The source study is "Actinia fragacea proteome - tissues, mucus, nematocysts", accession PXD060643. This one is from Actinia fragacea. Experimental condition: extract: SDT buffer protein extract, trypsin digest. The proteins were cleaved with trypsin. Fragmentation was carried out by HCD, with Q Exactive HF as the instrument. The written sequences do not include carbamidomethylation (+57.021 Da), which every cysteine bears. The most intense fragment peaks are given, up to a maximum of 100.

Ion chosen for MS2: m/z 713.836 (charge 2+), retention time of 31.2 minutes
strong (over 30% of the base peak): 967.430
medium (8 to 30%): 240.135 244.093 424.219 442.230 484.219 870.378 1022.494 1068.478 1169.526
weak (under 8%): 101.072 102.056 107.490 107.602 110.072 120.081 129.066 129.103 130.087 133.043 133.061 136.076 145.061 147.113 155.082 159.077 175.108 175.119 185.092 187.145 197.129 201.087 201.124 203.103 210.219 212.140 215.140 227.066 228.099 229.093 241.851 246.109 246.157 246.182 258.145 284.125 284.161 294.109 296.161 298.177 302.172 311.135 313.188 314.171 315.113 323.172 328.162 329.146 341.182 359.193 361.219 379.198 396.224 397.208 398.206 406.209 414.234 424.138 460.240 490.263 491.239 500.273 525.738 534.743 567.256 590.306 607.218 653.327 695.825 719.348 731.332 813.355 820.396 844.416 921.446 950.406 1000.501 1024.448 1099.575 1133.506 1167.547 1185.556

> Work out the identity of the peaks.
102.056 = imm(E) | 133.043 = imm(C(cam)) | 136.076 = imm(Y) | 145.061 = b2 | 155.082 = int PG | 175.108 = int TT-28 | 175.119 = y1 | 185.092 = int TT-18 | 187.145 = int LT-28 | 197.129 = int LT-18 | 201.124 = int SL | 203.103 = int TT | 215.140 = int LT | 240.135 = b3-18 | 258.145 = b3 | 284.161 = int SLT-18 | 302.172 = int SLT | 315.113 = int PGC | 341.182 = b4-18 | 359.193 = b4 | 361.219 = y3 | 442.230 = b5-18 | 460.240 = b5 | 484.219 = y8^2 | 490.263 = y4 | 525.738 = y9-18^2 | 534.743 = y9^2 | 607.218 = int PGCYE | 653.327 = y5 | 813.355 = y6 | 870.378 = y7 | 950.406 = y8-17 | 967.430 = y8 | 1068.478 = y9 | 1169.526 = y10

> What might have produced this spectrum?
GSLTTPGCYESVR (99%)
Another precursor seems to contribute: DQYTTTEVNMAR, 2+, precursor 714.82. Ions: 244.093 = b2 | 246.157 = y2 | 491.239 = y4 | 590.306 = y5 | 719.348 = y6 | 820.396 = y7 | 921.446 = y8 | 1022.494 = y9 | 1185.556 = y10